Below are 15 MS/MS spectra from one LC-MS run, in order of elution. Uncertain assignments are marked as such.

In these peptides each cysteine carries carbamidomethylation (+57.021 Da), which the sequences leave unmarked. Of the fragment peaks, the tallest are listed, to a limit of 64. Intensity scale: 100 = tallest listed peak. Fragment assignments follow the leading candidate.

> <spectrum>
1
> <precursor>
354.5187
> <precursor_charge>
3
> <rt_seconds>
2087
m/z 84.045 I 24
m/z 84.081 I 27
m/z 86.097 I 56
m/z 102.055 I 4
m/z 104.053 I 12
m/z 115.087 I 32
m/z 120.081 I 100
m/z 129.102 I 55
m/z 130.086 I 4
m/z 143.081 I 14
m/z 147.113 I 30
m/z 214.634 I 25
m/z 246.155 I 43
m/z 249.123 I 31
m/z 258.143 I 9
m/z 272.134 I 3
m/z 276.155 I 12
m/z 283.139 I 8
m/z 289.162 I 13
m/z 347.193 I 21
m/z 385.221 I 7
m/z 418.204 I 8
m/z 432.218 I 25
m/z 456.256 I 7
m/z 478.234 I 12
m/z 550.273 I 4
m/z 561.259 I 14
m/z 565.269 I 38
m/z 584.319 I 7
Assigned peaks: 147.11 [y1], 276.16 [y2], 347.19 [y3], 478.23 [y4], 385.22 [b3], 456.26 [b4], 584.32 [b5], 129.10 [y1-H2O], 130.09 [y1-NH3], 258.14 [y2-H2O], 84.05 [imm. E-H2O], 84.08 [imm. K-NH3], 86.10 [imm. L/I], 102.06 [imm. E], 104.05 [imm. M]
Hits: {"IRN(+0.98)AQMAEK": 0.98}
Elemental formula: C43H76N14O15S | Explained intensity: 44% | Backbone bonds with an ion: 6 of 8 | Observed mass: 1060.534 Da | Stretches of unproven order: I1-N3

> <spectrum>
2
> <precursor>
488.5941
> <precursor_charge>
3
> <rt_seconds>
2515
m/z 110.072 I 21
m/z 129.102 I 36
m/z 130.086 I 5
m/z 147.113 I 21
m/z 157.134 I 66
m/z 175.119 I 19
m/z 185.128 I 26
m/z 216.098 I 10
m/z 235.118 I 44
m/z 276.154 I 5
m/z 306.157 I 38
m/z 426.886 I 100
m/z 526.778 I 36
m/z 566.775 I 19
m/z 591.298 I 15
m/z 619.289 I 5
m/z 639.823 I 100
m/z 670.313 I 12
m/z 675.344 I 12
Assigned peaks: 147.11 [y1], 526.78 [y9²⁺], 591.30 [y10²⁺], 639.82 [y11²⁺], 426.89 [y11³⁺], 675.34 [y12²⁺], 185.13 [b2], 129.10 [y1-H2O], 130.09 [y1-NH3], 157.13 [a2], 110.07 [imm. H]
Hits: {"IAPEHTERGPLDK isolated at M+1": 0.90}
Elemental formula: C63H103N19O21 | Explained intensity: 74% | Backbone bonds with an ion: 5 of 12 | Observed mass: 1462.760 Da (M+1 peak) | Stretches of unproven order: H5-D12

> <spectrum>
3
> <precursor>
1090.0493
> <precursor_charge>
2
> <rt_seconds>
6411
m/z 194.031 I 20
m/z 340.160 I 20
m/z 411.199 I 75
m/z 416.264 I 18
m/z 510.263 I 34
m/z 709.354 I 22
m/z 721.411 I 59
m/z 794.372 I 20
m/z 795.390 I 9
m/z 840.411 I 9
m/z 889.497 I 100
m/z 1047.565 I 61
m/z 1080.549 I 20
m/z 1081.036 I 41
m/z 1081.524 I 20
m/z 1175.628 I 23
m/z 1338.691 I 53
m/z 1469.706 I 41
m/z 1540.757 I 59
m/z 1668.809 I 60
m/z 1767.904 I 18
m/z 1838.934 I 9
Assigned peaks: 416.26 [y4], 721.41 [y7], 889.50 [y9], 1047.57 [y11], 1175.63 [y12], 1338.69 [y13], 1469.71 [y14], 1540.76 [y15], 1668.81 [y16], 1767.90 [y17], 1838.93 [y18], 340.16 [b3], 411.20 [b4], 510.26 [b5], 709.35 [b7], 840.41 [b8], 1080.55 [precursor-H2O²⁺], 1081.04 [precursor-NH3²⁺]
Hits: {"NPQAVQAMYQGTPAPAHGLAR isolated at M+1": 0.99}
Elemental formula: C94H148N30O28S | Explained intensity: 91% | Backbone bonds with an ion: 11 of 20 | Observed mass: 2178.084 Da (M+1 peak) | Stretches of unproven order: N1-Q3, G11-T12, P13-A14, P15-H17, G18-R21

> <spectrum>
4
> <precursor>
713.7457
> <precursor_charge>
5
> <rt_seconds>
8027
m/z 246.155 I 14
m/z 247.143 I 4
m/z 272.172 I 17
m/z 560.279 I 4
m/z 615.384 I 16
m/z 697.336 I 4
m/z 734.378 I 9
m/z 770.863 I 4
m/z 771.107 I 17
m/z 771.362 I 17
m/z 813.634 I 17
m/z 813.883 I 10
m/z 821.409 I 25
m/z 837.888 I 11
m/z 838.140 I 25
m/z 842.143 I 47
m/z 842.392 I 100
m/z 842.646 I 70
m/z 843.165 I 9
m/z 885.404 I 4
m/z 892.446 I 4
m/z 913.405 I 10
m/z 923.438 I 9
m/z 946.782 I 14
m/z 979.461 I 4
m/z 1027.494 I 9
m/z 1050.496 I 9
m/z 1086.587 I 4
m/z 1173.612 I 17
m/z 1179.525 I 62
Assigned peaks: 246.16 [y2], 560.28 [y5], 697.34 [y6], 913.41 [y8], 842.39 [y22³⁺], 885.40 [y23³⁺], 946.78 [y25³⁺]
Hits: {"VVDGLNQAIEHINHYGSHHTDSIISEHQGEAR isolated at M+1": 0.80, "anything else": 0.20}
Observed mass: 3563.692 Da (M+1 peak)

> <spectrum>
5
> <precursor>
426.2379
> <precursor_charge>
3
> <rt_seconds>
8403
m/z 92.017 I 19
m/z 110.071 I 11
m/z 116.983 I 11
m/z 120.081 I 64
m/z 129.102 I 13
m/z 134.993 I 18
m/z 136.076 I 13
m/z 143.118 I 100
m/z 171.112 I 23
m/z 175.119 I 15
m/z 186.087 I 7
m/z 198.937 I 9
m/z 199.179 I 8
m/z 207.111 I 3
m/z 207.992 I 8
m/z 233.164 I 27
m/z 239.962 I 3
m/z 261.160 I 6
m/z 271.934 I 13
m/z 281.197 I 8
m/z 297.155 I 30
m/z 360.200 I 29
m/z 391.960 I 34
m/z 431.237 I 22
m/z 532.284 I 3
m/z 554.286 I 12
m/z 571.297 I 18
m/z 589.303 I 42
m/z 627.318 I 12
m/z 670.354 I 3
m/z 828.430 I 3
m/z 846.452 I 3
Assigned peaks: 175.12 [y1], 360.20 [y3], 431.24 [y4], 532.28 [y5], 589.30 [y6], 846.45 [y9], 171.11 [b2], 571.30 [y6-H2O], 670.35 [y7-H2O], 828.43 [y9-H2O], 143.12 [a2], 186.09 [int. GQ], 233.16 [int. LF-CO], 261.16 [int. LF], 120.08 [imm. F]
Hits: {"AVLFSAVGTAGQR": 0.85, "GILFSAVGTAGQR": 0.05}
Another sequence also explains some of the peaks.
Elemental formula: C56H93N17O17 | Explained intensity: 62% | Backbone bonds with an ion: 7 of 12 | Observed mass: 1275.692 Da | Stretches of unproven order: A1-V2, L3-F4, S5-V7, G11-Q12

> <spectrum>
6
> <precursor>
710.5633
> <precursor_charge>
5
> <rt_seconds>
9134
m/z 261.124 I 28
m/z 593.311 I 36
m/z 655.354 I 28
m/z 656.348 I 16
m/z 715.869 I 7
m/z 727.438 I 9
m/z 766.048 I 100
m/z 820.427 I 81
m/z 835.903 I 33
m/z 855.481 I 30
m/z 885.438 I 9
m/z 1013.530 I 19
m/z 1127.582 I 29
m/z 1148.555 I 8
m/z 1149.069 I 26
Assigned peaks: 835.90 [y15²⁺], 885.44 [y16²⁺], 715.87 [b12²⁺], 593.31 [b15³⁺]
Hits: {"DILREHIHIDGMPLHVVDTAGLRDTDDHVEK isolated at M+2": 0.60, "anything else": 0.40}
Observed mass: 3547.780 Da (M+2 peak)

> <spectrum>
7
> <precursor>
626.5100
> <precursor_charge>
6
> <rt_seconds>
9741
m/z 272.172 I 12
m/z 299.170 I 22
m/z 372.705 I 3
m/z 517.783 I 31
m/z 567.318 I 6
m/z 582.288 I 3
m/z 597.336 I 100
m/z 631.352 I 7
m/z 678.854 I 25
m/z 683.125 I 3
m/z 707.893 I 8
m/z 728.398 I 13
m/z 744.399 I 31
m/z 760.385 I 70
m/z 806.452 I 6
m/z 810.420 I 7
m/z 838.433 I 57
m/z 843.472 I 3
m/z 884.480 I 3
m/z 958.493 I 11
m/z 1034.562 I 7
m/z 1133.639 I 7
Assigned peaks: 272.17 [y2]
Hits: {"GEVPEVVLNNLYQQTQLQSVFGINVVALVDGRPR isolated at M+2": 0.35, "anything else": 0.65}
Observed mass: 3753.016 Da (M+2 peak)

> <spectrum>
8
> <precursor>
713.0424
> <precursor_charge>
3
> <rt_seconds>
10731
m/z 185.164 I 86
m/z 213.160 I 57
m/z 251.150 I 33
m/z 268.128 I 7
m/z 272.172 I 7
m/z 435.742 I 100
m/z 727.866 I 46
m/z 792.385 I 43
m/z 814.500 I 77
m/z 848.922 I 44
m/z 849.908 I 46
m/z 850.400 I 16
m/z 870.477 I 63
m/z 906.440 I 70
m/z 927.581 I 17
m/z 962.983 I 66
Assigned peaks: 870.48 [y7], 435.74 [y7²⁺], 727.87 [y13²⁺], 792.39 [y14²⁺], 848.92 [y15²⁺], 906.44 [y16²⁺], 962.98 [y17²⁺], 213.16 [b2], 185.16 [a2]
Hits: {"LVIDLETN(-17.03)GTLDPEEAIRR": 0.35, "anything else": 0.65}
Observed mass: 2136.105 Da

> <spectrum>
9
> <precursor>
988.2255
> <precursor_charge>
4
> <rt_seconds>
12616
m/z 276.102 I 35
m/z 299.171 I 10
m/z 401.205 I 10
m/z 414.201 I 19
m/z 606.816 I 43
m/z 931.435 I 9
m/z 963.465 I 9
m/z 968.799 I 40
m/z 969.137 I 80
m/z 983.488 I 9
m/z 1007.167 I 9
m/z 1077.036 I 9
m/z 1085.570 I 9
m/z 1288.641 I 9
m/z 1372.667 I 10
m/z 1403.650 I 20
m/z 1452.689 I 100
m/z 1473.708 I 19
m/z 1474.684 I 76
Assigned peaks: 1288.64 [y22²⁺], 1452.69 [y26²⁺], 968.80 [y26³⁺], 276.10 [b3], 931.44 [b9], 1372.67 [b14], 983.49 [precursor-NH3⁴⁺], 299.17 [int. LNA], 414.20 [int. DLNA], 969.14 [y26³⁺+i]
Hits: {"AGM(+15.99)LEDLNALPSGSIVVLHACCHNPTGVDLNLDDWK isolated at M+2": 0.60, "anything else": 0.40}
Observed mass: 3948.873 Da (M+2 peak)

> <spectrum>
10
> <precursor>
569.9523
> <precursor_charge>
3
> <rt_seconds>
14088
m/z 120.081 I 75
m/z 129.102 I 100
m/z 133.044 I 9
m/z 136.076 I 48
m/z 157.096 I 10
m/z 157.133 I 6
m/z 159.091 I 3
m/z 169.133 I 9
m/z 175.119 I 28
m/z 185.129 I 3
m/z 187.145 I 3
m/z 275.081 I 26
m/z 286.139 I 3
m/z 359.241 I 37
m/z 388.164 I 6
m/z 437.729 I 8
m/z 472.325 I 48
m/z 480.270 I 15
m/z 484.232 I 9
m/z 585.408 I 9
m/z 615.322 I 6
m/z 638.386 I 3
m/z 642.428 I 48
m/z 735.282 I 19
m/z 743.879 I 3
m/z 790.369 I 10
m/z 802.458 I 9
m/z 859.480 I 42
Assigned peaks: 175.12 [y1], 359.24 [y3], 472.33 [y4], 585.41 [y5], 642.43 [y6], 802.46 [y7], 859.48 [y8], 275.08 [b2], 388.16 [b3], 735.28 [b6], 157.13 [int. LA-CO], 185.13 [int. LA], 133.04 [imm. C(cam)]
Hits: {"NCLMDTLGCGLLALR isolated at M+1": 0.99}
Elemental formula: C70H123N21O22S3 | Explained intensity: 49% | Backbone bonds with an ion: 10 of 14 | Observed mass: 1706.835 Da (M+1 peak) | Stretches of unproven order: N1-C2, M4-T6, A13-L14

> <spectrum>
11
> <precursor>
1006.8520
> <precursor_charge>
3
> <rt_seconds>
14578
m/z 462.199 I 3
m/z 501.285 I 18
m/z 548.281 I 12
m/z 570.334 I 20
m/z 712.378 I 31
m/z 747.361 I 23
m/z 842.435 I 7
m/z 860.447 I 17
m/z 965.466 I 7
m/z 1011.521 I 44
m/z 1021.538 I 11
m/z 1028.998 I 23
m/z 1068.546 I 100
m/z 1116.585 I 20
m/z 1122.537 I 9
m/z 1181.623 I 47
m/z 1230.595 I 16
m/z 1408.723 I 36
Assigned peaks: 501.29 [y4], 712.38 [y6], 1011.52 [y9], 1068.55 [y10], 1181.62 [y11], 570.33 [b5], 462.20 [int. AFNE]
Hits: {"LVKNDFM(+15.99)AAFNEVDIILGPTTPNPAWK isolated at M+1": 0.55, "anything else": 0.45}
Observed mass: 3017.534 Da (M+1 peak)

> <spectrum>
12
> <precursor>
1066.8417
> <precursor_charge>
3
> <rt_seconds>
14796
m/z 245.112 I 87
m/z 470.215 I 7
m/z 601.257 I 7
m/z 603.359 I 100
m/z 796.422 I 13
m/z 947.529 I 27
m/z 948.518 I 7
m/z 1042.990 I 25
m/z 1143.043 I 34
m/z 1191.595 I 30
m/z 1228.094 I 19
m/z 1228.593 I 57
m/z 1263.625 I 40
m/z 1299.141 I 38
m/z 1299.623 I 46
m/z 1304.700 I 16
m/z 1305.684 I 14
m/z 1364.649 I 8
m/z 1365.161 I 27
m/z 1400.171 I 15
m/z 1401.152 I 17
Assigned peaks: 1042.99 [y18²⁺], 1143.04 [y20²⁺], 1228.09 [y22²⁺], 1263.63 [y23²⁺], 1299.14 [y24²⁺], 1364.65 [y25²⁺], 1400.17 [y26²⁺], 470.22 [b5], 601.26 [b6], 1228.59 [y22²⁺+i], 1365.16 [y25²⁺+i]
Hits: {"FGGHAMAAGLSLPEANFSAFAEAFDEEVRR isolated at M+1": 0.60, "anything else": 0.40}
Observed mass: 3197.503 Da (M+1 peak)

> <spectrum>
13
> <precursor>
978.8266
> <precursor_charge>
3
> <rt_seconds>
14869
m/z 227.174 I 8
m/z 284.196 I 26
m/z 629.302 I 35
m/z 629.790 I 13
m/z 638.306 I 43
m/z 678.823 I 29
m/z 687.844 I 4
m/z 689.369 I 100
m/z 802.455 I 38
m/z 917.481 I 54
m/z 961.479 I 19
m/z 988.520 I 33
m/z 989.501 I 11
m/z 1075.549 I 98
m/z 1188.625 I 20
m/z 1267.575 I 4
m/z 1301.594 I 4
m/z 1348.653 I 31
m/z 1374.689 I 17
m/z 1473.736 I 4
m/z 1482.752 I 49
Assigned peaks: 689.37 [y6], 802.46 [y7], 917.48 [y8], 988.52 [y9], 1075.55 [y10], 1188.63 [y11], 1348.65 [y12], 638.31 [b12²⁺], 1374.69 [b13], 687.84 [b13²⁺], 1473.74 [b14], 629.30 [b12-H2O²⁺], 629.79 [b12-NH3²⁺], 678.82 [b13-H2O²⁺]
Hits: {"KFN(+0.98)AQANDVANTVVLCISADLPFAQAR": 0.30, "KFNAQAN(+0.98)DVANTVVLCISADLPFAQAR": 0.25, "KFNAQANDVAN(+0.98)TVVLCISADLPFAQAR": 0.15, "KFNAQ(+0.98)ANDVANTVVLCISADLPFAQAR": 0.15, "anything else": 0.15}
These differ only in where the modification sits.
Observed mass: 2933.458 Da

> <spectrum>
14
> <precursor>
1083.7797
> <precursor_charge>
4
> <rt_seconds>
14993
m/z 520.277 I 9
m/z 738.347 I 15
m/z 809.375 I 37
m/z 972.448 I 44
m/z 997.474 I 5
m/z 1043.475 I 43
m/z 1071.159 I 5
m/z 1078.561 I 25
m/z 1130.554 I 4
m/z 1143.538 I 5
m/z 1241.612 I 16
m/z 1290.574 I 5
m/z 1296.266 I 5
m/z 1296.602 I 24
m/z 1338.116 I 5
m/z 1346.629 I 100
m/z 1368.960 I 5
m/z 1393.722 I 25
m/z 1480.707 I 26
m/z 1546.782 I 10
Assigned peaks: 520.28 [y6], 738.35 [y8], 809.38 [y9], 972.45 [y10], 1043.48 [y11], 1241.61 [y13], 1346.63 [b23²⁺], 1338.12 [b23-NH3²⁺], 1480.71 [b26-NH3²⁺]
Hits: {"NVLDFGLNVQPDKFTFEDTHCTIPTSLVVAYAM(+15.99)AAASSGK isolated at M+1": 0.55, "anything else": 0.45}
Observed mass: 4331.090 Da (M+1 peak)

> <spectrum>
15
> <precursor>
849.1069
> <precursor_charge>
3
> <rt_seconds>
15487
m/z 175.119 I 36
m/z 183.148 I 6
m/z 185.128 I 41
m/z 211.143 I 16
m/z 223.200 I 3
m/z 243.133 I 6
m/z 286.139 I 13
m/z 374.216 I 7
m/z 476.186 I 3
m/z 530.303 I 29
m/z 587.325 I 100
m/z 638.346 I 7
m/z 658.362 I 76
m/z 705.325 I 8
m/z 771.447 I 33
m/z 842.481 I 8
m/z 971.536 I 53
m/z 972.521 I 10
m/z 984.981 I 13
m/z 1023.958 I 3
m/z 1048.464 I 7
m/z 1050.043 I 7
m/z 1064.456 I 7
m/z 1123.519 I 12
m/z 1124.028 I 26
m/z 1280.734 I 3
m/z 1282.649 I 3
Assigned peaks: 175.12 [y1], 374.22 [y3], 530.30 [y5], 587.33 [y6], 658.36 [y7], 771.45 [y8], 842.48 [y9], 971.54 [y10], 1280.73 [y13], 183.15 [int. PL-CO], 185.13 [int. AL], 211.14 [int. PL]
Hits: {"MEQDYNALVAAGPLVEALAGGVAQR isolated at M+2": 0.90}
Elemental formula: C110H179N31O36S | Explained intensity: 76% | Backbone bonds with an ion: 9 of 24 | Observed mass: 2544.299 Da (M+2 peak) | Stretches of unproven order: M1-G12, P13-V15, G21-V22, A23-Q24

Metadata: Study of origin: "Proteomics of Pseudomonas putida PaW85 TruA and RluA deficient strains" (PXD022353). This sample is of Pseudomonas putida KT2440 origin. Experimental condition: strain: PaW85 (KT2440 isogenic); material: whole cells; genotype: rluA deletion; medium: M9 glucose + casamino acids; time: mid-log phase. Protein digestion was performed with trypsin. Recorded on LTQ Orbitrap XL.